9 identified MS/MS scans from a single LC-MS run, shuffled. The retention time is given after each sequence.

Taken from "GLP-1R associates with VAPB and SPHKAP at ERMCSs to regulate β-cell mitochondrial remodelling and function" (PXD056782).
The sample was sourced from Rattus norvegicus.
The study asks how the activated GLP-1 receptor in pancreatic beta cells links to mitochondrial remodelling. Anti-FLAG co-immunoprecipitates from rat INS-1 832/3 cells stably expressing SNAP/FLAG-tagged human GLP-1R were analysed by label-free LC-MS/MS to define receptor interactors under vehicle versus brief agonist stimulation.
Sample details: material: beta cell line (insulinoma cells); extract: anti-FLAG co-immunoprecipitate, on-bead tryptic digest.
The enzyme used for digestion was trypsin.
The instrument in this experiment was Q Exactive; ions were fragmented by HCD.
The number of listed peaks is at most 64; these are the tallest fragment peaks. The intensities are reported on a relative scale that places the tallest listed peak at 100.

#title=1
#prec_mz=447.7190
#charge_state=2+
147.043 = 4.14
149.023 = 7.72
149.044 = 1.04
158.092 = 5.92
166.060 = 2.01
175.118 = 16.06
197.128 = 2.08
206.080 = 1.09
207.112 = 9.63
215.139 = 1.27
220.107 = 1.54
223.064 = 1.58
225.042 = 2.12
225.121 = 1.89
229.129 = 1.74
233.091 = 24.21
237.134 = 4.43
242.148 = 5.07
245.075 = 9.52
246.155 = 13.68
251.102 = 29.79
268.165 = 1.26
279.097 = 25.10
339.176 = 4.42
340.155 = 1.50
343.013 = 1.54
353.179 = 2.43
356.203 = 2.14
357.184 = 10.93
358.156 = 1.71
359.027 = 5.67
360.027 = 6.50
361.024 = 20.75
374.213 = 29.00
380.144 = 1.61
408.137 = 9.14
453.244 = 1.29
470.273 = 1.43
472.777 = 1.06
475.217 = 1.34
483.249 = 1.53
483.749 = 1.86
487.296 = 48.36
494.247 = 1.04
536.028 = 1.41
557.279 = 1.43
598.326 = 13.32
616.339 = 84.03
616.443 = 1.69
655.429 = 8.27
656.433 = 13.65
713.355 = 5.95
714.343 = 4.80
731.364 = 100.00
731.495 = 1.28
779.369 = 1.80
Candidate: YDELQAR
ID confidence: 99%
Fragment matches: 731.364 is y6+ | 616.339 is y5+ | 487.296 is y4+ | 251.102 is a2+ | 374.213 is y3+ | 279.097 is b2+ | 175.118 is y1+ | 246.155 is y2+ | 598.326 is y5-H2O+ | 357.184 is y3-NH3+ | 245.075 is internal-DE | 408.137 is b3+ | 713.355 is y6-H2O+ | 158.092 is y1-NH3+ | 242.148 is internal-LQ | 714.343 is y6-NH3+ | 356.203 is y3-H2O+ | 229.129 is y2-NH3+ | 358.156 is internal-DEL | 380.144 is a3+ | 470.273 is y4-NH3+
Eluted at 42.8 min

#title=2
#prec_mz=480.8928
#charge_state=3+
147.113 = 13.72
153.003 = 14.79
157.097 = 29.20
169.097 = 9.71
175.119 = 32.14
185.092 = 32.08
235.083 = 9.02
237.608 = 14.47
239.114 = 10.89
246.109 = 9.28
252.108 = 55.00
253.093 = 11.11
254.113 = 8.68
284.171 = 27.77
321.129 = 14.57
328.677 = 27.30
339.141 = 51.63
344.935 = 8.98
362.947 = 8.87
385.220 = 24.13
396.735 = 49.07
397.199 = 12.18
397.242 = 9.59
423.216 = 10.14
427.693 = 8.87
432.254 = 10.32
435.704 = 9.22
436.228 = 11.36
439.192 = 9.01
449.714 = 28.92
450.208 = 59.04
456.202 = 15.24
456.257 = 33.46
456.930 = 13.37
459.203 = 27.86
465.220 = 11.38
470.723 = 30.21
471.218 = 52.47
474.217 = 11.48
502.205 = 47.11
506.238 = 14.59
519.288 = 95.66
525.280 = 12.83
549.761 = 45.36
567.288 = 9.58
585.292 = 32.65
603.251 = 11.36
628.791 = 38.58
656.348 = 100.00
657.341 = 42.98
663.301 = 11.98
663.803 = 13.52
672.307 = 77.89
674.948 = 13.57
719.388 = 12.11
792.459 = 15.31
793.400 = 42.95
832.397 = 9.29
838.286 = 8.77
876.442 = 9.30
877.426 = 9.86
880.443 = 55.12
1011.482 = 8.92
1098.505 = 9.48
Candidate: PSSASMSHHSSGLR
ID confidence: 99%
Fragment matches: 656.348 is y6+ | 519.288 is y5+ | 672.307 is y13++ | 880.443 is y8+ | 549.761 is y10++ | 793.400 is y7+ | 628.791 is y12++ | 175.119 is y1+ | 185.092 is b2+ | 157.097 is a2+ | 328.677 is y6++ | 506.238 is y9++ | 663.803 is y13-NH3++ | 397.199 is y7++ | 663.301 is y13-H2O++ | 432.254 is y4+ | 1098.505 is y10+ | 246.109 is internal-SSA | 1011.482 is y9+ | 254.113 is b3-H2O+
Eluted at 31.7 min

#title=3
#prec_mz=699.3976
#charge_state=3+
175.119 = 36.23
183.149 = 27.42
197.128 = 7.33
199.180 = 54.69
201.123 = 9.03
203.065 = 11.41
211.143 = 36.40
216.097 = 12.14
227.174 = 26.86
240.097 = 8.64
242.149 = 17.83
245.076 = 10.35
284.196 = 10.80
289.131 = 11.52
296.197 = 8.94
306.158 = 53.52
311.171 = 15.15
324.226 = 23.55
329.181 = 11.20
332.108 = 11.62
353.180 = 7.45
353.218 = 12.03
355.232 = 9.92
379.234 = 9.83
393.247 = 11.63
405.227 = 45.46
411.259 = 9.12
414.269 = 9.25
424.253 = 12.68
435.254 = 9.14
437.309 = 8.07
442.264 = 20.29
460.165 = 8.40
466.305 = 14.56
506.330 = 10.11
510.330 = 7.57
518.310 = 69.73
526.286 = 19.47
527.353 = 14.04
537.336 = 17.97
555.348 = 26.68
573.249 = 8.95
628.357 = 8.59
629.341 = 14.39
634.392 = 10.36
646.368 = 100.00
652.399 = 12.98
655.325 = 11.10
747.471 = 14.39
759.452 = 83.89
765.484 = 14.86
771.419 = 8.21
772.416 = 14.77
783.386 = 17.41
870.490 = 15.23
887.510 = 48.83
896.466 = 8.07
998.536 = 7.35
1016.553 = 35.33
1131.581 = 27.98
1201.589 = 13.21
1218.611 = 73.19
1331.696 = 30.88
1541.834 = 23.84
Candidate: LLGASLPLLSDEQLQLVMR
ID confidence: 99%
Fragment matches: 646.368 is y5+ | 759.452 is y6+ | 1218.611 is y10+ | 518.310 is y4+ | 199.180 is a2+ | 306.158 is y2+ | 887.510 is y7+ | 405.227 is y3+ | 211.143 is internal-LP | 175.119 is y1+ | 1016.553 is y8+ | 1331.696 is y11+ | 1131.581 is y9+ | 183.149 is internal-LP-CO | 227.174 is b2+ | 555.348 is b6+ | 1541.834 is y13+ | 324.226 is internal-LPL | 442.264 is b5+ | 526.286 is internal-PLLSD | 537.336 is b6-H2O+ | 242.149 is internal-QL | 870.490 is y7-NH3+ | 765.484 is b8+ | 629.341 is y5-NH3+ | 747.471 is b8-H2O+ | 527.353 is a6+ | 1201.589 is y10-NH3+ | 652.399 is b7+ | 424.253 is b5-H2O+ | 216.097 is internal-GAS | 332.108 is internal-SDE | 289.131 is y2-NH3+ | 203.065 is internal-SD | 329.181 is internal-LGAS | 655.325 is internal-PLLSDE | 284.196 is b3+ | 634.392 is b7-H2O+ | 245.076 is internal-DE | 355.232 is b4+ | 414.269 is a5+ | 411.259 is internal-SLPL | 201.123 is internal-SL | 460.165 is internal-SDEQ | 771.419 is y13++ | 437.309 is internal-LPLL | 998.536 is y8-H2O+
Eluted at 106.2 min

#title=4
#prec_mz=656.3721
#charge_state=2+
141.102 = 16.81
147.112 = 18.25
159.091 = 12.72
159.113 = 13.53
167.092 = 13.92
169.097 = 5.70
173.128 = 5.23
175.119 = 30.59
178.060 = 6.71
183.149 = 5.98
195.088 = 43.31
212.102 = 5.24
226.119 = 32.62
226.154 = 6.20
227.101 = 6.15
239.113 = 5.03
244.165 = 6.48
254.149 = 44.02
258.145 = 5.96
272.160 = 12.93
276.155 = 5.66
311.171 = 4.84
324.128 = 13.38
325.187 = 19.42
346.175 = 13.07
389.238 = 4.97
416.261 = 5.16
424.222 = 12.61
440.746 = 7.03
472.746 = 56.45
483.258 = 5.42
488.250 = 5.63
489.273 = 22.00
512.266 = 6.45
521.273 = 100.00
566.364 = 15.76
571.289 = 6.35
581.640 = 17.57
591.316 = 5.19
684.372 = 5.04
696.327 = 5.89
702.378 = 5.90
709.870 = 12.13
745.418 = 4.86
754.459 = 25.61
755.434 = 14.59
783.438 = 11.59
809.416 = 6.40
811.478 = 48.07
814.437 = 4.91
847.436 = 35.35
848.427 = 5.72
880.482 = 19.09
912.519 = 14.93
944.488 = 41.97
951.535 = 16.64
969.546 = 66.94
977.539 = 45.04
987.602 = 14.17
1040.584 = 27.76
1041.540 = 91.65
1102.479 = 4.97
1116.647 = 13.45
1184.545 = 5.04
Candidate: GTLAGTGPQLQLR
ID confidence: 99%
Fragment matches: 969.546 is y9+ | 811.478 is y7+ | 254.149 is b3-H2O+ | 175.119 is y1+ | 1040.584 is y10+ | 754.459 is y6+ | 325.187 is b4-H2O+ | 951.535 is y9-H2O+ | 912.519 is y8+ | 272.160 is b3+ | 244.165 is a3+ | 483.258 is b6-H2O+ | 416.261 is y3+
Eluted at 66.0 min

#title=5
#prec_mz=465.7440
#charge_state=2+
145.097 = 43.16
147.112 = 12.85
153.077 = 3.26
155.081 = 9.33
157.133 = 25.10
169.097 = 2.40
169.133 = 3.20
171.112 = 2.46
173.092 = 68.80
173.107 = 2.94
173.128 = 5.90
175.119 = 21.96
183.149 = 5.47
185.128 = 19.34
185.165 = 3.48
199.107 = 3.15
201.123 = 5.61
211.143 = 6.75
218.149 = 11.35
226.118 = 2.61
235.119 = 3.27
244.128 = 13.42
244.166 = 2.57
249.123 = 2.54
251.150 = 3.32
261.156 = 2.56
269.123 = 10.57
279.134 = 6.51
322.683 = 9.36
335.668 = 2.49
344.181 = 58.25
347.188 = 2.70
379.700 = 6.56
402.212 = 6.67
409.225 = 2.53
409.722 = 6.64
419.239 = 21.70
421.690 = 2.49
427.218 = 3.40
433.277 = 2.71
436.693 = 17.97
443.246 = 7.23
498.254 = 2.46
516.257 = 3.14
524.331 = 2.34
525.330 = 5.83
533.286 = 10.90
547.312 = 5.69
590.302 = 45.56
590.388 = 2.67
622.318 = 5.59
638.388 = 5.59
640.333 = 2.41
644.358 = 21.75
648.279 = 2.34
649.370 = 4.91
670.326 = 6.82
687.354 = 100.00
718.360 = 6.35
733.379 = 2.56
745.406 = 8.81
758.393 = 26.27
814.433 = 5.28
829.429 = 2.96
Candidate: TAAPGNPFR
ID confidence: 99%
Fragment matches: 687.354 is y6+ | 173.092 is b2+ | 344.181 is y6++ | 590.302 is y5+ | 145.097 is a2+ | 758.393 is y7+ | 175.119 is y1+ | 419.239 is y3+ | 244.128 is b3+ | 533.286 is y4+ | 269.123 is internal-PGN | 155.081 is b2-H2O+ | 670.326 is y6-NH3+ | 402.212 is y3-NH3+ | 379.700 is y7++ | 516.257 is y4-NH3+ | 829.429 is y8+ | 226.118 is b3-H2O+ | 335.668 is y6-NH3++ | 169.097 is internal-AP
Eluted at 51.8 min

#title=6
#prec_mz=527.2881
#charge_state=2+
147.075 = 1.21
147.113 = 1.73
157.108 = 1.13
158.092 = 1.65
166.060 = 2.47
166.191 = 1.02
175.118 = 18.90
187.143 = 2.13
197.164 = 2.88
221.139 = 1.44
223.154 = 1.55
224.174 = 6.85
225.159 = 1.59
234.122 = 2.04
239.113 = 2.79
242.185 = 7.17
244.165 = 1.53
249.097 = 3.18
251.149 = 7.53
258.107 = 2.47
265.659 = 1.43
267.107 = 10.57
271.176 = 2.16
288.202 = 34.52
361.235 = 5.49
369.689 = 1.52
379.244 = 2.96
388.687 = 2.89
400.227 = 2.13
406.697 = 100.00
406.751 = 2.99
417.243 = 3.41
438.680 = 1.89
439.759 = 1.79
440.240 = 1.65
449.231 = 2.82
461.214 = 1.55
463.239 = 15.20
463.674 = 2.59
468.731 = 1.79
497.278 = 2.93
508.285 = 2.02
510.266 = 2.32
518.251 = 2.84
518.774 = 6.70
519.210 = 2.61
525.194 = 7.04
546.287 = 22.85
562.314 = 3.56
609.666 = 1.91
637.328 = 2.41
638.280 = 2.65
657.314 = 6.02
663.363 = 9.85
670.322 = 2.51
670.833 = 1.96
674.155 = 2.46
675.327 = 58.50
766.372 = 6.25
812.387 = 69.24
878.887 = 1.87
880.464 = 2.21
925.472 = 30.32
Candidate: KLHEEELR
ID confidence: 99%
Fragment matches: 406.697 is y6++ | 812.387 is y6+ | 675.327 is y5+ | 288.202 is y2+ | 925.472 is y7+ | 546.287 is y4+ | 175.118 is y1+ | 463.239 is y7++ | 267.107 is internal-HE | 251.149 is internal-LH | 242.185 is b2+ | 525.194 is internal-HEEE | 224.174 is b2-H2O+ | 518.774 is precursor-NH3++ | 766.372 is b6+ | 657.314 is y5-H2O+ | 361.235 is b3-H2O+ | 417.243 is y3+ | 249.097 is internal-HE-H2O | 379.244 is b3+ | 239.113 is internal-HE-CO | 637.328 is b5+ | 271.176 is y2-NH3+ | 508.285 is b4+ | 158.092 is y1-NH3+ | 225.159 is b2-NH3+ | 223.154 is internal-LH-CO | 157.108 is y1-H2O+
Eluted at 33.7 min

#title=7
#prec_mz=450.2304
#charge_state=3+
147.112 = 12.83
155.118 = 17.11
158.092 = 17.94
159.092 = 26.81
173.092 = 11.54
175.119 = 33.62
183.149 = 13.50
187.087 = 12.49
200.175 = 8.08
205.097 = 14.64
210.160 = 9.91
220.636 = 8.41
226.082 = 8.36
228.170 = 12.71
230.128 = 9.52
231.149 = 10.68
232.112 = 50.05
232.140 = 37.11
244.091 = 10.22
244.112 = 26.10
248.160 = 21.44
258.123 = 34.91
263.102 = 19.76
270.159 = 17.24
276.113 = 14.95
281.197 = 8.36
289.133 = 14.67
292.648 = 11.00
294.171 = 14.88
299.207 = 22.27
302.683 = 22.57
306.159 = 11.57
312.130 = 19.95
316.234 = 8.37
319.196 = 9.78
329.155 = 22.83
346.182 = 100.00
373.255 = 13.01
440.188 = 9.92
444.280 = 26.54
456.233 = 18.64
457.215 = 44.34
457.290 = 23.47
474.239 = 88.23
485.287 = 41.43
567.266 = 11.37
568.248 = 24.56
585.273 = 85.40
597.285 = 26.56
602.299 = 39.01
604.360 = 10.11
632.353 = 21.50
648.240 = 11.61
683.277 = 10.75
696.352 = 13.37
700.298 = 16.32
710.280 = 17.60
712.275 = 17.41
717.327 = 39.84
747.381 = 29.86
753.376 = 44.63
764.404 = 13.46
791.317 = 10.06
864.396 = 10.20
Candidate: KVAWFDQQNGR
ID confidence: 99%
Fragment matches: 346.182 is y3+ | 474.239 is y4+ | 585.273 is y5-NH3+ | 457.215 is y4-NH3+ | 485.287 is b4+ | 717.327 is y6+ | 602.299 is y5+ | 232.140 is y2+ | 258.123 is internal-AW | 175.119 is y1+ | 747.381 is b6+ | 159.092 is imm. W | 457.290 is a4+ | 329.155 is y3-NH3+ | 299.207 is b3+ | 632.353 is b5+ | 263.102 is internal-FD | 456.233 is y4-H2O+ | 158.092 is y1-NH3+ | 700.298 is y6-NH3+ | 228.170 is b2+ | 244.091 is internal-DQ | 864.396 is y7+ | 604.360 is a5+ | 210.160 is b2-H2O+ | 230.128 is internal-AW-CO | 281.197 is b3-H2O+ | 200.175 is a2+
Eluted at 53.2 min

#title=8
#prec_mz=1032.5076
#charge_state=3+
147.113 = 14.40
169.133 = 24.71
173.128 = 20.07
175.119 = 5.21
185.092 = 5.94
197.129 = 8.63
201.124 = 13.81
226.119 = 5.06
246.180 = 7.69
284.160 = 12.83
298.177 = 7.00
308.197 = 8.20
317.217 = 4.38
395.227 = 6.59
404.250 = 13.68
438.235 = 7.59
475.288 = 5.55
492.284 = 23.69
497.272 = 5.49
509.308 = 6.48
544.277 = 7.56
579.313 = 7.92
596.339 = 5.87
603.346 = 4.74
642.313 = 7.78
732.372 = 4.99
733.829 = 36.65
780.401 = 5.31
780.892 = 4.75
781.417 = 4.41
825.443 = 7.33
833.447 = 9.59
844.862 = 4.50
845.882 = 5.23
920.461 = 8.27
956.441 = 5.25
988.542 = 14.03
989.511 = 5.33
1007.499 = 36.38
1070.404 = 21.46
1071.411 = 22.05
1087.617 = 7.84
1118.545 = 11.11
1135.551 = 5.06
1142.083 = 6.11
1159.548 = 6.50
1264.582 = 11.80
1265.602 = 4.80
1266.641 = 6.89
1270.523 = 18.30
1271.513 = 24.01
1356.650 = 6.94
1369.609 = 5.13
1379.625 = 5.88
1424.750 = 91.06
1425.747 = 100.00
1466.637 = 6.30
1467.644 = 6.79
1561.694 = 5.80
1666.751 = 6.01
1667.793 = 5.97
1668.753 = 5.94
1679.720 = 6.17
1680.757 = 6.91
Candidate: TVPSPPISPQALVEGENDEQSSTEQASAVK
ID confidence: 99%
Fragment matches: 1007.499 is y10+ | 492.284 is internal-PSPPI | 173.128 is a2+ | 147.113 is y1+ | 201.124 is b2+ | 404.250 is y4+ | 284.160 is internal-VPS | 1118.545 is y11-NH3+ | 833.447 is y8+ | 920.461 is y9+ | 308.197 is internal-PPI | 579.313 is b6+ | 246.180 is y2+ | 298.177 is b3+ | 395.227 is internal-SPPI | 509.308 is internal-PQALV | 1679.720 is y16+ | 1379.625 is y13+ | 475.288 is y5+ | 1135.551 is y11+ | 603.346 is y6+ | 317.217 is y3+
Eluted at 86.6 min

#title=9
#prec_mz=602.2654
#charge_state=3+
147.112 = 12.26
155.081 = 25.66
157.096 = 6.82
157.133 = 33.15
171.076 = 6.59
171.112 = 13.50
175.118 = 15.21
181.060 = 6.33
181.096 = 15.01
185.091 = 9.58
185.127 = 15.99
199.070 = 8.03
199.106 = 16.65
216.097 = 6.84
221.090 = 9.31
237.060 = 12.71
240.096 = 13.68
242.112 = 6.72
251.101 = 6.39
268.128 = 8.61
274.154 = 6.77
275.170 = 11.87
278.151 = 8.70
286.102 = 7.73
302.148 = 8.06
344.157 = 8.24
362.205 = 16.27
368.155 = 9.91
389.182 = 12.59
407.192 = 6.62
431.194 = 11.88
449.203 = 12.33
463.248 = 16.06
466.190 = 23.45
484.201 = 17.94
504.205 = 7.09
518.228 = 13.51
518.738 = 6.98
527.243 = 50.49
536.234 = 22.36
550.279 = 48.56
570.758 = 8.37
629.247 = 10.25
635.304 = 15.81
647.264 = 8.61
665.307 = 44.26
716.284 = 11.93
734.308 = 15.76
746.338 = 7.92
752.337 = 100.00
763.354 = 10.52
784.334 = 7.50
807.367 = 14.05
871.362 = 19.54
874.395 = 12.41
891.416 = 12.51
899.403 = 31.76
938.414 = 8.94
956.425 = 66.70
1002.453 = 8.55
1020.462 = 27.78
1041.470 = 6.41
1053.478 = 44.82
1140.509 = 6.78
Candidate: ESSPTYSPGFSDSTSGAK
ID confidence: 99%
Fragment matches: 752.337 is y8+ | 956.425 is y10+ | 527.243 is y11++ | 550.279 is y6+ | 1053.478 is y11+ | 665.307 is y7+ | 899.403 is y9+ | 155.081 is internal-PG | 484.201 is b5-H2O+ | 199.106 is internal-PT | 362.205 is y4+ | 463.248 is y5+ | 181.096 is internal-PT-H2O | 171.112 is internal-PT-CO | 389.182 is internal-SPGF | 449.203 is internal-SPTY | 147.112 is y1+ | 275.170 is y3+ | 368.155 is y8-NH3++ | 185.091 is internal-SP | 938.414 is y10-H2O+ | 647.264 is b6-H2O+ | 570.758 is y12++ | 302.148 is internal-PGF | 199.070 is b2-H2O+ | 286.102 is b3-H2O+ | 504.205 is internal-PGFSD | 216.097 is internal-SGA | 157.096 is internal-SP-CO | 1140.509 is y12+ | 242.112 is internal-SPG | 251.101 is internal-YS
Likely also present: ALEQQVEEMK, 2+, precursor 602.80. Ions: 185.127 is b2+ | 278.151 is y2+ | 407.192 is y3+ | 536.234 is y4+ | 635.304 is y5+ | 891.416 is y7+ | 1020.462 is y8+
Eluted at 55.8 min